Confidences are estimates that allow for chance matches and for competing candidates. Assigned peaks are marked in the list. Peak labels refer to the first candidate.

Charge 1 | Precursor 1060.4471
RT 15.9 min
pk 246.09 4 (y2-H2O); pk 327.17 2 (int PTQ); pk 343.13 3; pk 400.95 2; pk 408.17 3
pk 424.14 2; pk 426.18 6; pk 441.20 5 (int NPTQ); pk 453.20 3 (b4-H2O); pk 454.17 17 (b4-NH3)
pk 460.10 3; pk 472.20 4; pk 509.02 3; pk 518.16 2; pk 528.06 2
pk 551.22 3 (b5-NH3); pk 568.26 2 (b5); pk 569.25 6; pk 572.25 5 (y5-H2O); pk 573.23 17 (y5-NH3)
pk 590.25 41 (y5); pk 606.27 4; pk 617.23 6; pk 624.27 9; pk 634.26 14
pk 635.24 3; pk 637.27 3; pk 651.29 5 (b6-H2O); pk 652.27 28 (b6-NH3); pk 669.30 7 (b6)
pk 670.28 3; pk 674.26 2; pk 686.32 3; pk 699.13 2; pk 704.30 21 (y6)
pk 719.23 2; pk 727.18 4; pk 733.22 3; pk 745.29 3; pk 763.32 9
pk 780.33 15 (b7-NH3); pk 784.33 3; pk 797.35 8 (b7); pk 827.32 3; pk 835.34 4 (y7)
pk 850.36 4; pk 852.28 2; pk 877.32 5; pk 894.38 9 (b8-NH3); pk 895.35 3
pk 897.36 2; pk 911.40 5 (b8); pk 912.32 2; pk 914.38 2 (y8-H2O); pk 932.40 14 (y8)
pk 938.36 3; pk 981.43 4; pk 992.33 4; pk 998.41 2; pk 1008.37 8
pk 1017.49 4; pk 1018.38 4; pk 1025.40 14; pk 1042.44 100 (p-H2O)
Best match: QPMNPTQNM - 99%
Monoisotopic mass: 1059.4478 Da; Explained intensity: 65%; From protein: Caprin-1 (CAPRIN1, Q14444); Taxon: Homo sapiens; Measured neutral mass: 1059.440 Da

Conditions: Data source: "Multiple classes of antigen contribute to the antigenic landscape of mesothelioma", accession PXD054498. The sample analysed here came from Homo sapiens. Conditions of this sample: material: pleural effusion cells; clinical group: epithelioid malignant pleural mesothelioma; extract: HLA class I peptides (W6/32 immunoprecipitation). Keep in mind that nobody digested this sample with a protease before measuring it. Instrument = Bruker Daltonics timsTOF series.